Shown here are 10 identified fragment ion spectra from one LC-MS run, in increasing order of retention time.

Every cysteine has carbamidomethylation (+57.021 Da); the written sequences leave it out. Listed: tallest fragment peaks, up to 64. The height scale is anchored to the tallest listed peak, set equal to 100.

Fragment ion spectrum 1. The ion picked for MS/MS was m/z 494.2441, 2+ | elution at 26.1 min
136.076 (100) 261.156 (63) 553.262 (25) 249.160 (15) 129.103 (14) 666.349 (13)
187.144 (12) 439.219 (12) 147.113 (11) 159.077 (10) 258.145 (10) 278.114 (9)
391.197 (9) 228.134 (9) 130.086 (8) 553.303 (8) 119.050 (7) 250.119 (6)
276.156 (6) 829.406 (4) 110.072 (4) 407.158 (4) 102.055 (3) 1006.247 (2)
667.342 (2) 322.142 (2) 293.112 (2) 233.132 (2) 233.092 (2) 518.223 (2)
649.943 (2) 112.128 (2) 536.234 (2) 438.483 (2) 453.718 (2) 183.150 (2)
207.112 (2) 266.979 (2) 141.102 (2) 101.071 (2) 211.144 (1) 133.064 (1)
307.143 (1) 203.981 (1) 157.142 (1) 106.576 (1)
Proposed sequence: SAYINYEK
Confidence in the match: 99%
Marked peaks: immonium E 102.055, y(1)-H2O 129.103, y(1)-NH3 130.086, immonium Y 136.076, y(1) 147.113, b(2) 159.077, internal IN 228.134, internal NY-CO 250.119, y(2)-H2O 258.145, y(2) 276.156, internal NY 278.114, internal YE 293.112, b(3) 322.142, internal YIN 391.197, internal NYE 407.158, y(3) 439.219, y(4)-NH3 536.234, y(4) 553.262, y(5) 666.349, y(6) 829.406

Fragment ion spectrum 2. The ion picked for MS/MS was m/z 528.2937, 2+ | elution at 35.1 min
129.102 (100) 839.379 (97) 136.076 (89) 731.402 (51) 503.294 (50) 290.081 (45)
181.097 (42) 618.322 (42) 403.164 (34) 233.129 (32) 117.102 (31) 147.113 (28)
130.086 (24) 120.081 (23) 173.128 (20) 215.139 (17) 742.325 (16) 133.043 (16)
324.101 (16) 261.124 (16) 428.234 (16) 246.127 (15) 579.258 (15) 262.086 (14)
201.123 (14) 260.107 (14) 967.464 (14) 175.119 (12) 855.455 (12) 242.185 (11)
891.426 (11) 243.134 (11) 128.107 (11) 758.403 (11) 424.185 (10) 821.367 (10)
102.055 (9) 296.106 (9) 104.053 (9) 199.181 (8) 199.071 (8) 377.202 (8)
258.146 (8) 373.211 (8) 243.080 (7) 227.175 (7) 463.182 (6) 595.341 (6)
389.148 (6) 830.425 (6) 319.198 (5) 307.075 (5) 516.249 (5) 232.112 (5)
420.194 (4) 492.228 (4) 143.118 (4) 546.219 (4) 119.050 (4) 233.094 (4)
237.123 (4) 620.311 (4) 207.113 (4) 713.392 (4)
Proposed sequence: VTPYYLTAK
Confidence in the match: 99%
Marked peaks: y(1)-H2O 129.102, y(1)-NH3 130.086, immonium Y 136.076, y(1) 147.113, a(2) 173.128, b(2) 201.123, y(3) 319.198, y(7)^2 428.234, y(5) 595.341, y(6) 758.403, y(7) 855.455
Probable second peptide in the scan: VCELLKPYSDTEK [z=3] - b(2) 260.107, y(3) 377.202, b(3) 389.148, y(4) 492.228, y(5) 579.258, y(6) 742.325, y(7) 839.379, y(8) 967.464

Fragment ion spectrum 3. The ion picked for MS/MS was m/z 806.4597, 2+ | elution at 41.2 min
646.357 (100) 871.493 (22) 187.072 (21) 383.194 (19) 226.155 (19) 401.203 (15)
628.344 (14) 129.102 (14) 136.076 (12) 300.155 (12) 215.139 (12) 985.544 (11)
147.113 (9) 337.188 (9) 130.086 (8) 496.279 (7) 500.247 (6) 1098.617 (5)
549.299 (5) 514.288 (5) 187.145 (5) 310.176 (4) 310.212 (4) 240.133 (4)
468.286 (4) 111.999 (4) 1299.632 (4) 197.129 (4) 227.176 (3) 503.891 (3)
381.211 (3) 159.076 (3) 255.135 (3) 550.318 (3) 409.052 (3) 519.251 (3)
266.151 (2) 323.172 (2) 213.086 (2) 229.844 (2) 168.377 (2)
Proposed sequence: GELTLINPKPPAAYK
Confidence in the match: 99%
Marked peaks: y(1)-H2O 129.102, y(1)-NH3 130.086, immonium Y 136.076, y(1) 147.113, a(2) 159.076, b(2) 187.072, internal LT-CO 187.145, internal LT-H2O 197.129, internal LT 215.139, internal PK 226.155, internal LI 227.176, internal PAA 240.133, internal PPA 266.151, b(3) 300.155, y(2) 310.176, internal PPAA 337.188, y(3) 381.211, b(4)-H2O 383.194, b(4) 401.203, b(5)-H2O 496.279, internal PPAAY 500.247, b(5) 514.288, y(5) 549.299, y(6) 646.357, y(8) 871.493, y(9) 985.544, y(10) 1098.617

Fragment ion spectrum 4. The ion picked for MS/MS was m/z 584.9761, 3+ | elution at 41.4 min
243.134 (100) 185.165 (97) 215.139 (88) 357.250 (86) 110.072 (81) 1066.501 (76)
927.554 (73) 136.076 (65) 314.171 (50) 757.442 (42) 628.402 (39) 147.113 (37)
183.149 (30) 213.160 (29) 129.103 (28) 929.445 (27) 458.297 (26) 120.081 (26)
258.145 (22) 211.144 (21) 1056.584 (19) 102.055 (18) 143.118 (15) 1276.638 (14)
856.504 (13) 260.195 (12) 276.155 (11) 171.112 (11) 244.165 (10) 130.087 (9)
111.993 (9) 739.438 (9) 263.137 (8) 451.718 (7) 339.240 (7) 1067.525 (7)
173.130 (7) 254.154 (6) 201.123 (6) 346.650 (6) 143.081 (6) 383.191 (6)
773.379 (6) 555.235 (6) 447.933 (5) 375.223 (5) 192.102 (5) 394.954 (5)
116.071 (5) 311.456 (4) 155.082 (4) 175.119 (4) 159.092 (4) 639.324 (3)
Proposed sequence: IVYTPLHGTGAMHVEK
Confidence in the match: 90%
Marked peaks: immonium E 102.055, immonium H 110.072, y(1)-H2O 129.103, y(1)-NH3 130.087, immonium Y 136.076, y(1) 147.113, a(2) 185.165, b(2) 213.160, y(2)-H2O 258.145, y(2) 276.155, y(3) 375.223, y(9) 929.445, y(10) 1066.501, y(12) 1276.638
Probable second peptide in the scan: IEAVEGITPIK [z=2] - b(2) 243.134, y(2) 260.195, b(3) 314.171, y(3) 357.250, y(4) 458.297, y(6) 628.402, y(7) 757.442, y(9) 927.554

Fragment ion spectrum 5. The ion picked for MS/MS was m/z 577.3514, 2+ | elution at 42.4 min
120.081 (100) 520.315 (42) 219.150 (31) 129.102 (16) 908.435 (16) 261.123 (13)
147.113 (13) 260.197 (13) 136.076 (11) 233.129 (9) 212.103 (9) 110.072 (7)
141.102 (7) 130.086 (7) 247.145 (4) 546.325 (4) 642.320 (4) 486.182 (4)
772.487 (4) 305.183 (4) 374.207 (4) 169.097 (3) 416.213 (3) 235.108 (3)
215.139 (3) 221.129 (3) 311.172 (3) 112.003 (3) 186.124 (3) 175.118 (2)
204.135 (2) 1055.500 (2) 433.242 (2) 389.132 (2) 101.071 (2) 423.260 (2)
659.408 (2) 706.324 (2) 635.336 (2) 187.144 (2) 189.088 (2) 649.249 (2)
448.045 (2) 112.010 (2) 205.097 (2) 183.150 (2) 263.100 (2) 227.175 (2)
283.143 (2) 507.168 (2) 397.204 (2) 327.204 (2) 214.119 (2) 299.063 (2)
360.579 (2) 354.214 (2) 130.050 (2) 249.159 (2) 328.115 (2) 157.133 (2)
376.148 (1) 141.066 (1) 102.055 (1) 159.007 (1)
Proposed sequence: APNVLILQTGK
Confidence in the match: 90%
Marked peaks: immonium Q 101.071, y(1)-H2O 129.102, y(1)-NH3 130.086, a(2) 141.102, y(1) 147.113, b(2) 169.097, y(2)-H2O 186.124, y(2) 204.135, b(3) 283.143, y(3) 305.183, y(4)-NH3 416.213, y(4) 433.242, y(5) 546.325, y(6) 659.408, y(7) 772.487
Probable second peptide in the scan: VFGTDDPYLK [z=2] - b(2) 247.145, y(2) 260.197, y(3) 423.260, y(4) 520.315, y(8) 908.435, y(9) 1055.500

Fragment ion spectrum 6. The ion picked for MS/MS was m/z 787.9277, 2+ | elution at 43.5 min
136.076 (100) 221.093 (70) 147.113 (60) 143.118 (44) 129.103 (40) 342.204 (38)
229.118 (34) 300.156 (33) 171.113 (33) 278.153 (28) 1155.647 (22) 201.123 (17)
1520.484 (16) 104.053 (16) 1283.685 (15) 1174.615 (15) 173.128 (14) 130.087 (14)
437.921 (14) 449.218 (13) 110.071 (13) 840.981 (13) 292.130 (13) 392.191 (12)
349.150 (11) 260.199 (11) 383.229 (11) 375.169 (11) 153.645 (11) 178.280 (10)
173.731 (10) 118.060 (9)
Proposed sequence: YGAGAGAVRPIIGNMK
Confidence in the match: 99%
Marked peaks: immonium M 104.053, y(1)-H2O 129.103, y(1)-NH3 130.087, immonium Y 136.076, internal AV-CO 143.118, y(1) 147.113, internal AV 171.113, b(2) 221.093, y(2) 278.153, b(3) 292.130, b(4) 349.150, y(3)-NH3 375.169, y(3) 392.191, y(4) 449.218, y(11) 1155.647

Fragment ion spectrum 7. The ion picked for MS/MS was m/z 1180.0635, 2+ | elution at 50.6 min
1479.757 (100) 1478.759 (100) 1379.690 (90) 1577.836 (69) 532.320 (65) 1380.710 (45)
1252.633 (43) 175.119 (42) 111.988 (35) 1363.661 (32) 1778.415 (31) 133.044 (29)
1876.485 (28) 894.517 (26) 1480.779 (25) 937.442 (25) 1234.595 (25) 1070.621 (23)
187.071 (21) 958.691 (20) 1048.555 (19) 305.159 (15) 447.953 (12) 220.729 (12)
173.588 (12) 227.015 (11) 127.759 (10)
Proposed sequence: DAGCNYTVVQNNESFKPLFR
Confidence in the match: 90%
Marked peaks: immonium C(cam) 133.044, y(1) 175.119, b(2) 187.071, y(2)-NH3 305.159, y(4) 532.320, y(7) 894.517, y(11) 1379.690, y(12) 1478.759, y(12) isotope 1479.757, y(13) 1577.836

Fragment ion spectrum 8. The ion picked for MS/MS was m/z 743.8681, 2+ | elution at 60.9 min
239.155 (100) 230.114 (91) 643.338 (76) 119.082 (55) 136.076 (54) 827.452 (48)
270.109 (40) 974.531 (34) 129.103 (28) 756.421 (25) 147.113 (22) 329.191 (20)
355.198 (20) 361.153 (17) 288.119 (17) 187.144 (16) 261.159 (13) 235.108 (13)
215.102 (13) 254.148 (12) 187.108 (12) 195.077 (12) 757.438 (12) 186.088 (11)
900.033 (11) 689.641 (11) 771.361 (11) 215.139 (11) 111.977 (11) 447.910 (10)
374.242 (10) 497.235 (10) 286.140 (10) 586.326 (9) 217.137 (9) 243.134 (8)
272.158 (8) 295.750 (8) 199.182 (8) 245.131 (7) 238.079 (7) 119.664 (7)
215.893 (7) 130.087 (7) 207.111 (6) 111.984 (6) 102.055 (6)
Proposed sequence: TQMLELGADSFFK
Confidence in the match: 90%
Marked peaks: immonium E 102.055, y(1)-H2O 129.103, y(1)-NH3 130.087, y(1) 147.113, b(2) 230.114, b(3) 361.153, y(7) 771.361
Probable second peptide in the scan: EGTLLFAIGPDNIK [z=2] - b(3) 288.119, y(3) 374.242, y(6) 643.338, y(7) 756.421, y(9) 974.531

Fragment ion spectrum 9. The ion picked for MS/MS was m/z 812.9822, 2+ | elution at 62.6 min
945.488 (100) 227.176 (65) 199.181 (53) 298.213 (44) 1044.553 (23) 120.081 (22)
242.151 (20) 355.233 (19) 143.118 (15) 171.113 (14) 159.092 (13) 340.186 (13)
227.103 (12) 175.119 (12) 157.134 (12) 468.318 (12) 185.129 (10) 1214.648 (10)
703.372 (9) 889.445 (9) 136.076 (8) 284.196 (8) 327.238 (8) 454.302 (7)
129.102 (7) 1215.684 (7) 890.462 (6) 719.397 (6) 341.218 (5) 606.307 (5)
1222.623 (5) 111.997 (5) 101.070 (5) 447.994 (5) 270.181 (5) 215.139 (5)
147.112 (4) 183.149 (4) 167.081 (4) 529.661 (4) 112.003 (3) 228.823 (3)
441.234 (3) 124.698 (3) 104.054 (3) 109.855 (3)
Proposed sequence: IIAIGLVPELTSEAAK
Confidence in the match: 99%
Marked peaks: y(1)-H2O 129.102, internal IG-CO 143.118, y(1) 147.112, internal IA-CO 157.134, internal IG 171.113, internal IA 185.129, a(2) 199.181, internal LT 215.139, internal PE 227.103, b(2) 227.176, internal AIG 242.151, internal GLV 270.181, internal IGL 284.196, b(3) 298.213, internal PEL 340.186, internal IAIG 355.233, internal PELT 441.234, b(5) 468.318, y(6) 606.307, y(7) 719.397, y(9) 945.488, y(10) 1044.553, y(12) 1214.648

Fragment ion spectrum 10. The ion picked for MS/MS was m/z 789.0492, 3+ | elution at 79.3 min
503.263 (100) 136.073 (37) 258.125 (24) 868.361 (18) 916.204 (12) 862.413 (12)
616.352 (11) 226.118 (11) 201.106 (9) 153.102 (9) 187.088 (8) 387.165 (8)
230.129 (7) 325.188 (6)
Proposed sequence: AWEILAEDAPMYIMDIPQMK
Confidence in the match: 90%
Marked peaks: immonium Y 136.073, internal PQ 226.118, a(2) 230.129, b(2) 258.125, b(3) 387.165, y(4) 503.263, y(5) 616.352, y(7) 862.413

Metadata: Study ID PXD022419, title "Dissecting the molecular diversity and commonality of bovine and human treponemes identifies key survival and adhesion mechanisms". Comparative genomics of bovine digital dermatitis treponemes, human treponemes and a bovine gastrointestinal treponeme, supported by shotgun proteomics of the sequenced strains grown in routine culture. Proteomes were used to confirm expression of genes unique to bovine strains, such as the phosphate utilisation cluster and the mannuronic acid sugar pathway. Conditions of this sample: organism: Treponema pedis; material: cell pellet. Peptides were produced with trypsin as the protease. Acquired on Q Exactive.